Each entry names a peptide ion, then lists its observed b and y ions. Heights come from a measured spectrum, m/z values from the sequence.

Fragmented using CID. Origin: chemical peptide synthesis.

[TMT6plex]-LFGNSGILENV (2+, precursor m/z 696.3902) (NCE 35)
232.129	10	y2
343.254	12	b1
361.172	7	y3
474.256	23	y4
490.323	7	b2
547.344	1	b3
587.340	23	y5
644.361	4	y6
661.387	33	b4
731.393	4	y7
748.419	4	b5
805.441	16	b6
902.458	6	y9
918.525	100	b7
1031.609	33	b8
1049.526	3	y10
1160.651	39	b9

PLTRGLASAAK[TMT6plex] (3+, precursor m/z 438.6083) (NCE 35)
211.144	6	b2
224.160	8	y2²⁺
234.650	1	b4²⁺
259.679	7	y3²⁺
263.161	2	b5²⁺
303.195	7	y4²⁺
312.192	4	b3
319.703	9	b6²⁺
338.713	2	y5²⁺
355.221	33	b7²⁺
376.276	81	y1
395.255	9	y6²⁺
398.737	33	b8²⁺
434.256	2	b9²⁺
447.313	100	y2
468.293	7	b4
469.775	24	b10²⁺
501.816	12	y8²⁺
518.350	24	y3
525.314	4	b5
552.340	50	y9²⁺
605.382	13	y4
608.882	23	y10²⁺
638.398	6	b6
676.419	3	y5
709.436	20	b7
796.468	9	b8
867.505	7	b9

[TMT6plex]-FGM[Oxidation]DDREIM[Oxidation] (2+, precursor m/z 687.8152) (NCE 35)
279.137	11	y2
377.239	13	b1
434.260	5	b2
471.189	4	y7²⁺
484.229	11	b6²⁺
499.700	20	y8²⁺
548.750	82	b7²⁺
564.281	54	y4
581.295	5	b3
605.292	100	b8²⁺
696.322	66	b4
794.335	4	y6
811.349	62	b5
941.370	1	y7
967.451	4	b6
998.392	15	y8
1096.493	18	b7
1209.577	4	b8

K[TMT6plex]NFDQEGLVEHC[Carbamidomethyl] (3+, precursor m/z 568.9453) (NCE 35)
179.048	22	y1
316.107	22	y2
367.705	19	b4²⁺
422.187	7	y7²⁺
431.735	22	b5²⁺
445.150	33	y3
472.308	37	b2
486.216	22	y8²⁺
496.256	93	b6²⁺
524.767	81	b7²⁺
544.218	100	y4
581.309	56	b8²⁺
617.264	15	y10²⁺
619.377	22	b3
630.843	37	b9²⁺
657.302	22	y5
674.285	15	y11²⁺
695.364	67	b10²⁺
714.324	63	y6
734.403	11	b4
763.894	67	b11²⁺
843.367	22	y7
862.462	7	b5
971.425	7	y8

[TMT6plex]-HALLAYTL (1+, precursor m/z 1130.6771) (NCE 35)
367.229	8	b1
438.266	20	b2
551.350	38	b3
664.434	60	b4
735.471	95	b5
898.535	100	b6
999.582	53	b7